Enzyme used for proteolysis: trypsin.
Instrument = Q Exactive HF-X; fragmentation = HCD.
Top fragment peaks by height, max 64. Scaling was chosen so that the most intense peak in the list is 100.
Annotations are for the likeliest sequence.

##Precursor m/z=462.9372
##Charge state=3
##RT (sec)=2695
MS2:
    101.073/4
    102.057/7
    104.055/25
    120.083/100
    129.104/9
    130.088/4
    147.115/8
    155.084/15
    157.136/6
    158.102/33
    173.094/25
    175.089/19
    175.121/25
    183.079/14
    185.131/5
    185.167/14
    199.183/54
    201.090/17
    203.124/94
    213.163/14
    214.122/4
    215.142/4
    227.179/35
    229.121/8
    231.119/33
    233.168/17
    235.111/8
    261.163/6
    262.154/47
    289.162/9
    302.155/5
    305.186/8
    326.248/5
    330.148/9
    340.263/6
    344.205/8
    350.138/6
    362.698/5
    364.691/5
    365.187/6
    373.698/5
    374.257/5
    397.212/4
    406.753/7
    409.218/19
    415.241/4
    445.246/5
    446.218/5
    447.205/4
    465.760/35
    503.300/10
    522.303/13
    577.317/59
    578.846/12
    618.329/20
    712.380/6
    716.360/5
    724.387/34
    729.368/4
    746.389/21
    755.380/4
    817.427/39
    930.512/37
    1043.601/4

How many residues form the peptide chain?
12 residues long.

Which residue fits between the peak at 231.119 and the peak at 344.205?
The residue matching the gap of 113.086 is leucine or isoleucine (L/I), residue mass 113.084.

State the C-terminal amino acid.
Residue: arginine (R).

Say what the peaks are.
  175.121 y1 +R
  374.257 y3 +AK
  503.300 y4 +E
  618.329 y5 +D
  746.389 y6 +Q
  373.698 y6++
  817.427 y7 +A
  409.218 y7++
  930.512 y8 +L
  465.760 y8++
  1043.601 y9 +I
  522.303 y9++
  578.846 y10++ +L
  231.119 b2 +MV
  344.205 b3 +L
  729.368 y6-NH3
  364.691 y6-H2O++
  365.187 y6-NH3++
  203.124 a2
  326.248 int VLI
  340.263 int LIL
  101.073 imm. Q
  102.057 imm. E
  104.055 imm. M

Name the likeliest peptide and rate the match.
MVLILAQDEAKR
Confidence: 99%

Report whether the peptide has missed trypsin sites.
The peptide has 1, after K11.

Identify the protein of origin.
ATP-dependent Clp protease ATP-binding subunit ClpC (CKN69_07435, A0A2R7ZQK6, Carnobacterium divergens), residues 11 to 22; it is shared, with other genes numbering 1.